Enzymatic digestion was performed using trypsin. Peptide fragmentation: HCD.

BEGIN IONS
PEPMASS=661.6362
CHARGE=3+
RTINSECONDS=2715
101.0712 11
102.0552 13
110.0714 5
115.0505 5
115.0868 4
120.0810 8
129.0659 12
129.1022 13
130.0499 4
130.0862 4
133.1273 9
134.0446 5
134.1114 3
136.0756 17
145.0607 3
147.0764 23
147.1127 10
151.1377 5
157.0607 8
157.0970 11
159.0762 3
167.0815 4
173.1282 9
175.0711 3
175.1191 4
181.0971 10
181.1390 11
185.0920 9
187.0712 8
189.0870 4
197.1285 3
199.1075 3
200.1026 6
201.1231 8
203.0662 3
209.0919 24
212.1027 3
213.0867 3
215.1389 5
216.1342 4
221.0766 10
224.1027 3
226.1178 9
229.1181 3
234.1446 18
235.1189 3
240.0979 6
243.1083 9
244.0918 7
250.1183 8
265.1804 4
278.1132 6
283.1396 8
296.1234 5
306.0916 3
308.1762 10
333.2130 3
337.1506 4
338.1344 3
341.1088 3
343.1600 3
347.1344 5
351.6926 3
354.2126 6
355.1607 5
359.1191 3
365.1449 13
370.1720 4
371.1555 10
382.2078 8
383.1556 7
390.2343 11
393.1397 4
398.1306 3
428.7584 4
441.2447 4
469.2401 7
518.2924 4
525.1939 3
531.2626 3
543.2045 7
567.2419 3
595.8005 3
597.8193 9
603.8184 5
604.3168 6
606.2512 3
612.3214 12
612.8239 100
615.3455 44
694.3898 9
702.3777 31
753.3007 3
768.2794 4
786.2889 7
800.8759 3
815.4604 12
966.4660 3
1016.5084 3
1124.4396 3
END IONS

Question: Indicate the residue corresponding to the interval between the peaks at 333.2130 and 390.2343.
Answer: The two peaks differ by 57.0213; this matches glycine (G), residue mass 57.0215.

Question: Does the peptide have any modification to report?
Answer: Yes. Modification list: cyclisation to pyroglutamate on the N-terminus.

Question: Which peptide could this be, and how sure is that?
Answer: (pyro)-QPSSPSGEGDGGELSPQGVSK
Match confidence: 0.99
Close rivals: none in contention

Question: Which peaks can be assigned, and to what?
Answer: imm(Q) (101.0712), imm(E) (102.0552), y1-H2O (129.1022), y1-NH3 (130.0862), y1 (147.1127), a2 (181.0971), b2 (209.0919), y2-H2O (216.1342), y2 (234.1446), internal GEG (244.0918), b3-H2O (278.1132), internal PQG (283.1396), b3 (296.1234), y6++ (308.1762), y3 (333.2130), y7++ (351.6926), a4 (355.1607), internal GEGD (359.1191), b4-H2O (365.1449), internal SPQG (370.1720), internal PSGE (371.1555), internal PQGV (382.2078), b4 (383.1556), y4 (390.2343), internal PQGVS (469.2401), y5 (518.2924), internal PSGEGD (543.2045), b6 (567.2419), b7-H2O (606.2512), y6 (615.3455), y7 (702.3777), b8 (753.3007), y17++ (800.8759), y8 (815.4604)

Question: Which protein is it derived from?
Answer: Raftlin (RFTN1, Q14699), residues 236 to 256.